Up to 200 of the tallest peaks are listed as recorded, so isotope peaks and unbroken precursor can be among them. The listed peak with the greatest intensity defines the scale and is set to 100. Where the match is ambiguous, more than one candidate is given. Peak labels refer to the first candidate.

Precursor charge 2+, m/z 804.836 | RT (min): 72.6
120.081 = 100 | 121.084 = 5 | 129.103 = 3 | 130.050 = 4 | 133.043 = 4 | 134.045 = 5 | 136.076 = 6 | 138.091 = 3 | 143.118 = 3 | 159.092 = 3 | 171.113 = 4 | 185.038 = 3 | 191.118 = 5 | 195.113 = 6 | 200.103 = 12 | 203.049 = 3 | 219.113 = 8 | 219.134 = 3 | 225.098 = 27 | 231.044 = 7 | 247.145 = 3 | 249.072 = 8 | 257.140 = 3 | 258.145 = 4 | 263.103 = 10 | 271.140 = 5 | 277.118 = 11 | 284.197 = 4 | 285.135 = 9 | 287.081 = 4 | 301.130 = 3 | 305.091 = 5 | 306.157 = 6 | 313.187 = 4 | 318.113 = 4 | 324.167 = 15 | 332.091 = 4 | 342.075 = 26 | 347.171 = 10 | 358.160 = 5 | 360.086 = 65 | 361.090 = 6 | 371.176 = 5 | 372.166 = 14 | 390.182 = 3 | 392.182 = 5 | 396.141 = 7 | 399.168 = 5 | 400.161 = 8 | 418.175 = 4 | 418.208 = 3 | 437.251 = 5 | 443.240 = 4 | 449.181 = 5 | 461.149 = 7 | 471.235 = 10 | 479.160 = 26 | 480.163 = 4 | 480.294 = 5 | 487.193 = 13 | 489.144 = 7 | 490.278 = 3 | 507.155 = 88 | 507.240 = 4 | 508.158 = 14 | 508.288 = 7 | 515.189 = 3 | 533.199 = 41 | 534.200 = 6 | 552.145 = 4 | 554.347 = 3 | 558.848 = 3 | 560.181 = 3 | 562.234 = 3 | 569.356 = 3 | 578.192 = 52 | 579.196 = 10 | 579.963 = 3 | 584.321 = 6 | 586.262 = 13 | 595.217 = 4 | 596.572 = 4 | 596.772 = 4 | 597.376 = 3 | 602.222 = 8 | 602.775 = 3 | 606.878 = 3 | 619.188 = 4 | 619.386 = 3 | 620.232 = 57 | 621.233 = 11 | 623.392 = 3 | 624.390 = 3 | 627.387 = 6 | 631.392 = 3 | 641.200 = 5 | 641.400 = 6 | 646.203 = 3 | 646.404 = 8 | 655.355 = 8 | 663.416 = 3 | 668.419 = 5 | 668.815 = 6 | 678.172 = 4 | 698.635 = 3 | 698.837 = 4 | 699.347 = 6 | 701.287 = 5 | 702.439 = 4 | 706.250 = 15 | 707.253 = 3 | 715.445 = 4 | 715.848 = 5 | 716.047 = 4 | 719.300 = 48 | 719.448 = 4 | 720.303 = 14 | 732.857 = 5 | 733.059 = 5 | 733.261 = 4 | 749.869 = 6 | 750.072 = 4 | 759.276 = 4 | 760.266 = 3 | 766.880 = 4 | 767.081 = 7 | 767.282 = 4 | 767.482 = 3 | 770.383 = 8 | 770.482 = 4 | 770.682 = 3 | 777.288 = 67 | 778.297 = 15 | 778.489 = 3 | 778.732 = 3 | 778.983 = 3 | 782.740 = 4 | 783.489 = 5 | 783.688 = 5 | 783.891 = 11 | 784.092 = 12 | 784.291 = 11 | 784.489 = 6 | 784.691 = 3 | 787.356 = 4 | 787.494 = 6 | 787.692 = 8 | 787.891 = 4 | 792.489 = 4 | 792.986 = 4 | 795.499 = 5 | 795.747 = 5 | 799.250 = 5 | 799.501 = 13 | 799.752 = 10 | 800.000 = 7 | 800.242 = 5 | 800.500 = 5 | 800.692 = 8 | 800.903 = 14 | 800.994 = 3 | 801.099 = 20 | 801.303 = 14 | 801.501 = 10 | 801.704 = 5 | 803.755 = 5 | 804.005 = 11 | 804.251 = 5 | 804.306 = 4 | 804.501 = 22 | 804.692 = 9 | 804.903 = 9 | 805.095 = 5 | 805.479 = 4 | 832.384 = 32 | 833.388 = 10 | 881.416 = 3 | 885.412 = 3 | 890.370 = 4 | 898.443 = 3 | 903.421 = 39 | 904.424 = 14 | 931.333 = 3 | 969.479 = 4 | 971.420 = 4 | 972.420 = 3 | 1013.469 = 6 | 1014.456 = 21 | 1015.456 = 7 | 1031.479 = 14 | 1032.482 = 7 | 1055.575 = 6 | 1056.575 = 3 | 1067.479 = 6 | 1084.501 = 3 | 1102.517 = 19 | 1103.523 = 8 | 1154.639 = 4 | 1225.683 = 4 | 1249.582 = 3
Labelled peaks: y1 (134.045), y2 (249.072), y3 (396.141), y4 (533.199), y5 (620.232), y6 (719.300), y7 (832.384), y8 (903.421), y9 (1031.479), y10 (1102.517), y11 (1249.582), b2 (231.044), b3 (360.086), b4 (507.155), b5 (578.192), b6 (706.250), b7 (777.288), b8 (890.370), y4-H2O (515.189), y5-H2O (602.222), y6-H2O (701.287), y8-H2O (885.412), y9-H2O (1013.469), y9-NH3 (1014.456), y9-H2O(2+) (507.240), y10-H2O (1084.501), b3-H2O (342.075), b4-H2O (489.144), b5-H2O (560.181), b7-H2O (759.276), b7-NH3 (760.266), a2 (203.049), a3 (332.091), a4 (479.160), FA-CO internal (191.118), AQ internal (200.103), FA internal (219.113), SH internal (225.098), HF-CO internal (257.140), FD internal (263.103), AQA internal (271.140), EF internal (277.118), AIV internal (284.197), HF internal (285.135), VSH-H2O internal (306.157), QAI internal (313.187), VSH internal (324.167), FAQ internal (347.171), SHF internal (372.166), HFD internal (400.161), FAQA internal (418.208), IVSH internal (437.251), VSHF internal (471.235), SHFD internal (487.193), imm F (120.081), imm F iso1 (121.084), b3 iso1 (361.090), a4 iso1 (480.163), b4 iso1 (508.158), y4 iso1 (534.200), b5 iso1 (579.196), y5 iso1 (621.233), b6 iso1 (707.253), y6 iso1 (720.303), b7 iso1 (778.297), y7 iso1 (833.388), y8 iso1 (904.424), y9-NH3 iso1 (1015.456), y9 iso1 (1032.482), y10 iso1 (1103.523)
Top hit: C(pyrocam)SEFAQAIVSHFDD
Probability: 0.75
Competing matches: none close
Measured neutral mass: 1607.657 Da

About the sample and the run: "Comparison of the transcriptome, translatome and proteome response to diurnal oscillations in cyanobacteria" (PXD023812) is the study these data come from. Species of origin: Synechocystis sp. PCC 6803 substr. GT-I. Experimental condition: strain: PCC 6803 substrain GT-I; material: cells; medium: BG-11; setting: turbidostat photobioreactor, artificial day-night light regime, 7% CO2. Digestion of the proteins employed trypsin. The instrument was Q Exactive HF, and the fragmentation method was HCD.